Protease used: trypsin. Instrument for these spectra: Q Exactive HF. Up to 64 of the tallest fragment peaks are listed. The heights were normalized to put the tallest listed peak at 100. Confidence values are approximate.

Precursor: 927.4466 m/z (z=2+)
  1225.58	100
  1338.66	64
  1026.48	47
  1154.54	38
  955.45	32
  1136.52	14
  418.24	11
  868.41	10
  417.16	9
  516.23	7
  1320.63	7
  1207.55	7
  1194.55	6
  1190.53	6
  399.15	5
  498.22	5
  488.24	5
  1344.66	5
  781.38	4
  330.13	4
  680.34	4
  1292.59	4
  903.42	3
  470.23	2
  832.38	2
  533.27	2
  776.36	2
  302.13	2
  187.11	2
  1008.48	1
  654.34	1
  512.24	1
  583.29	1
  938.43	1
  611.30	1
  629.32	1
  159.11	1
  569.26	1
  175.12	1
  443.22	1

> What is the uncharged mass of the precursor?
1852.879 Da. Working: subtract the proton mass 1.00728 from the m/z, then multiply by 2.

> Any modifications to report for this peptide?
No, there is none to report.

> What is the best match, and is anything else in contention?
{"SVDDVIAQASSTFDSGVR": 0.99}

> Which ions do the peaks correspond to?
175.12: y1, 418.24: y4, 533.27: y5, 680.34: y6, 781.38: y7, 868.41: y8, 955.45: y9, 1026.48: y10, 1154.54: y11, 1225.58: y12, 1338.66: y13, 187.11: b2, 302.13: b3, 417.16: b4, 516.23: b5, 629.32: b6, 938.43: y9-NH3, 569.26: y11-NH3++, 399.15: b4-H2O, 498.22: b5-H2O, 611.30: b6-H2O, 159.11: a2, 488.24: a5, 330.13: int VDD, 443.22: int DDVI

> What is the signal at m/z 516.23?
m/z 516.23 corresponds to b5, i.e. the first 5 residues (SVDDV), charge 1+.

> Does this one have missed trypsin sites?
No missed cleavages.

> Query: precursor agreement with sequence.
The theoretical m/z is 927.4474, which gives an error of -0.9 ppm.